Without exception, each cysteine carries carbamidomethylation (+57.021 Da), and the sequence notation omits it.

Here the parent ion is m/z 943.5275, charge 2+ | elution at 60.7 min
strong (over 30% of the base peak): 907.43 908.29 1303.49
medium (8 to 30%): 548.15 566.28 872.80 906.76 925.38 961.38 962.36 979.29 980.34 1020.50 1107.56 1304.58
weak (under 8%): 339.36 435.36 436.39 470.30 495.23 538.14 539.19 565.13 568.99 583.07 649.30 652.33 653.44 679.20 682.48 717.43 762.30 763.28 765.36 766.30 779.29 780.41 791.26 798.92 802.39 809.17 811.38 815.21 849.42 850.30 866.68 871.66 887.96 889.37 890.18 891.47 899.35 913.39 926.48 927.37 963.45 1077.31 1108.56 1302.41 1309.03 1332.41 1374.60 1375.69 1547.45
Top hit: LGLGGNAPVSIPQQSQSVK[Label:13C(6)] (secure, 99%)
Mods: a heavy SILAC label on K19 | Elemental formula: C75[13C]6H138N24O27 | Calculated mass: 1885.0365 Da | Precursor mass error: +2.1 ppm | Backbone bonds with an ion: 7 of 18 | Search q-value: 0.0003 | Protein: Activity-dependent neuroprotector homeobox protein (Adnp, Q9Z103) | Precursor neutral mass: 1885.040 Da | Order not fixed by the main ion series: L1-N6, P8-V9, P12-Q13, S15-K19
Interpreted peaks: 682.48 is y6; 907.43 is y8 +PQ; 1020.50 is y9 +I; 1107.56 is y10 +S; 1303.49 is y12 +PV; 1374.60 is y13 +A; 583.07 is b7; 779.29 is b9 +PV; 979.29 is b11 +SI; 1332.41 is b14 +PQQ; 889.37 is y8-H2O; 495.23 is b6-NH3; 565.13 is b7-H2O; 566.28 is b7-NH3; 762.30 is b9-NH3; 961.38 is b11-H2O; 763.28 is b9-NH3 13C; 780.41 is b9 13C; 890.18 is y8-H2O 13C; 908.29 is y8 13C; 980.34 is b11 13C; 1108.56 is y10 13C; 1304.58 is y12 13C; 1375.69 is y13 13C

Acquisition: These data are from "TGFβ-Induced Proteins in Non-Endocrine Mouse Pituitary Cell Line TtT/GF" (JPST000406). The specimen is from Mus musculus. Enzyme used for proteolysis: trypsin. Instrument | LTQ Orbitrap. Expect fragment mass errors of up to 0.5 m/z.